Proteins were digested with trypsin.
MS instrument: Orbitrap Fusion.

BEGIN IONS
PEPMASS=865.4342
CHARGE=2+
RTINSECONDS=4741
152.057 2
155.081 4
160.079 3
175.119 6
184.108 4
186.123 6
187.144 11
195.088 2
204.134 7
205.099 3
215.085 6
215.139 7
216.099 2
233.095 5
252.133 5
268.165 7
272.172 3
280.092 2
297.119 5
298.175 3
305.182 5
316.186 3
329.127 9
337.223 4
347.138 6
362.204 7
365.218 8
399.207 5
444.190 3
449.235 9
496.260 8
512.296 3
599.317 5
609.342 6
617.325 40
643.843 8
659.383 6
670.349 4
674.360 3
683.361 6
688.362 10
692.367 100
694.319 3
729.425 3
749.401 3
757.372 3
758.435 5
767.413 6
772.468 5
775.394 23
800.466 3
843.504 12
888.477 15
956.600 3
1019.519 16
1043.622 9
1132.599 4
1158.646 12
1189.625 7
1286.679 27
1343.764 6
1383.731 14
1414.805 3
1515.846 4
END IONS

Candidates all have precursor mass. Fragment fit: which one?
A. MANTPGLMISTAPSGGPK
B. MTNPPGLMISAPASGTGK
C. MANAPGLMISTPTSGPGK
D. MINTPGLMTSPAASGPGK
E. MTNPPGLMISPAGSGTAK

Selected: B, MTNPPGLMISAPASGTGK.

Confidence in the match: 99%
Annotation: 155.081 -> int. PG, 186.123 -> y2-H2O, 204.134 -> y2, 205.099 -> a2, 215.085 -> b2-H2O, 216.099 -> int. TN, 233.095 -> b2, 252.133 -> int. PPG, 268.165 -> int. PGL, 305.182 -> y3, 329.127 -> b3-H2O, 347.138 -> b3, 362.204 -> y4, 365.218 -> int. PPGL, 399.207 -> int. PGLM, 444.190 -> b4, 449.235 -> y5, 496.260 -> int. PPGLM, 599.317 -> y7-H2O, 609.342 -> int. PPGLMI, 617.325 -> y7, 643.843 -> y14^2+, 670.349 -> y8-H2O, 683.361 -> y15-H2O^2+, 688.362 -> y8, 692.367 -> y15^2+, 694.319 -> b7-NH3, 775.394 -> y9, 888.477 -> y10, 1019.519 -> y11, 1132.599 -> y12, 1189.625 -> y13, 1286.679 -> y14, 1383.731 -> y15